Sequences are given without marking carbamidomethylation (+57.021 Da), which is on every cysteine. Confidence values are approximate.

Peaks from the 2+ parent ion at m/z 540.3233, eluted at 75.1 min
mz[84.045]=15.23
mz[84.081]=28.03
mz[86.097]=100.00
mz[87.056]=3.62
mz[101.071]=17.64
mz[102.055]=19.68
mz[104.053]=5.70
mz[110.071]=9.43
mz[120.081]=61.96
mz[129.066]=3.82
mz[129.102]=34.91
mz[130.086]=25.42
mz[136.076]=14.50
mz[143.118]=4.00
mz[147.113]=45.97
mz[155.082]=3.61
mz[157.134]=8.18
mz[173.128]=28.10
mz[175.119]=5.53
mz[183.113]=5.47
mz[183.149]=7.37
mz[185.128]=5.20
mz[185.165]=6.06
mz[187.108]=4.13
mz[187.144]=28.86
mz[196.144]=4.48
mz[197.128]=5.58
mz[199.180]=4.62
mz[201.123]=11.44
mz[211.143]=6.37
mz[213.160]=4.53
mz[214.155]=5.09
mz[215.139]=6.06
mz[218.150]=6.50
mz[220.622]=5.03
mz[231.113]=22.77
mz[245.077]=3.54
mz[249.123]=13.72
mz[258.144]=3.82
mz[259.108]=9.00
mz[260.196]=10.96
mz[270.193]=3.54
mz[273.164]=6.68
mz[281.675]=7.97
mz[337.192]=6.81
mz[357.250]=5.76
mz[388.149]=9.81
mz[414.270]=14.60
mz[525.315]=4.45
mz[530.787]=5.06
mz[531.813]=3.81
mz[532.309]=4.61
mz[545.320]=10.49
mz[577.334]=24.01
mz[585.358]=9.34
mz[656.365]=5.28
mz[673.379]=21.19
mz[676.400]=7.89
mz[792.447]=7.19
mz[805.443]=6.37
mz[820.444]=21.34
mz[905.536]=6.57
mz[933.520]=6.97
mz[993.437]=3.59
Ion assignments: y1 +K 147.113; y2 +L 260.196; b2 +RL 270.193; b4 +FQ 545.320; b4^2+ 273.164; b5 +Q 673.379; b5^2+ 337.192; b6 +F 820.444; b7 +L 933.520; y1-H2O 129.102; y1-NH3 130.086; a6 792.447; a7 905.536; parent-NH3^2+ 531.813; imm. Q-NH3 84.045; imm. K-NH3 84.081; imm. L/I 86.097; imm. Q 101.071; imm. F 120.081; parent-NH3^2+ iso1 532.309
Ranked matches:
#1 RLFQQFLK | high
Calculated monoisotopic mass: 1078.6287 Da
Mass error: +3.1 ppm
Share of listed intensity explained: 54%
Backbone bonds with an ion: 5 of 7
Protein match: Rhodopsin kinase GRK1 (Grk1, Q9WVL4)
Organism: Mus musculus
Precursor neutral mass: 1078.632 Da
Residues the ladder does not order: R1-L2, F3-Q4
Probably co-isolated: EFEVYGPIK (2+), giving y3 357.250; y4 414.270; y5 577.334; y6 676.400; y7 805.443

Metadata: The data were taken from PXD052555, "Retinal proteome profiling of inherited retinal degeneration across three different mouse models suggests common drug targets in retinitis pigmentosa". Sample source (organism): Mus musculus. Frozen retinas ground in liquid nitrogen, lysed in SDC buffer, reduced with TCEP, alkylated with chloroacetamide, digested with Lys-C and trypsin, desalted on C18; label-free DDA LC-MS/MS on Q Exactive, MaxQuant/MaxLFQ quantification. Conditions of this sample: material: retina; genotype: wild type; health: healthy; time: postnatal day 38; setting: dark rearing to postnatal day 28, then cyclic light rearing for 9 days; sex: female. enzyme=trypsin. Acquisition: HCD on Q Exactive.